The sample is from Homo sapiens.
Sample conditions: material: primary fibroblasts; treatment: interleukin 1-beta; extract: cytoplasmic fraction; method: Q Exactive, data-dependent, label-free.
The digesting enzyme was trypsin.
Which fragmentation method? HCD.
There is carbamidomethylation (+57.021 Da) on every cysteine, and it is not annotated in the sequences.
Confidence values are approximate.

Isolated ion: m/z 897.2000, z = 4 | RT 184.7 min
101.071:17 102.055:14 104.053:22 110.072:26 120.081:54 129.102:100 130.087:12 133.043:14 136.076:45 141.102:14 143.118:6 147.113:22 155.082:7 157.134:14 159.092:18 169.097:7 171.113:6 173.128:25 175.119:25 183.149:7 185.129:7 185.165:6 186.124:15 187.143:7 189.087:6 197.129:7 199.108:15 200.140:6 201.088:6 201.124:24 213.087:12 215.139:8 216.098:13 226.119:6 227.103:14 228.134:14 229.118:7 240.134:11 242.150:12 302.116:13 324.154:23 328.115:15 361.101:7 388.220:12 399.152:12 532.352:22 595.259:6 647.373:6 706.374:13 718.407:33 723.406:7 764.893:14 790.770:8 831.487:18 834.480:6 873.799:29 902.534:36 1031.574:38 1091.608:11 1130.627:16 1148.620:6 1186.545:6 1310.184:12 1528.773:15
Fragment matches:
147.113: y1 +K
532.352: y5
647.373: y6 +D
718.407: y7 +A
831.487: y8 +L
902.534: y9 +A
1031.574: y10 +E
1130.627: y11 +V
1528.773: y15
764.893: y15^2
1148.620: y23^2
1310.184: y26^2 +PPE
873.799: y26^3
189.087: b2 +TS
129.102: y1-H2O
130.087: y1-NH3
302.116: b3-H2O
324.154: internal-PPE
328.115: internal-PDD
399.152: internal-PDDA
101.071: Q immonium
102.055: E immonium
104.053: M immonium
133.043: C(cam) immonium
Candidate: TSMCSIQSAPPEPATLKGTVPDDAVEALADSLGKK via the M+1 peak
Chance of being right: 75%
Runners-up: TSMCSIQ(deam)SAPPEPATLKGTVPDDAVEALADSLGKK - 15%
The 1 Da shift has two readings: isotope or deamidation.
Source protein: Calpastatin (CAST, P20810); Precursor neutral mass: 3584.771 Da (M+1 peak)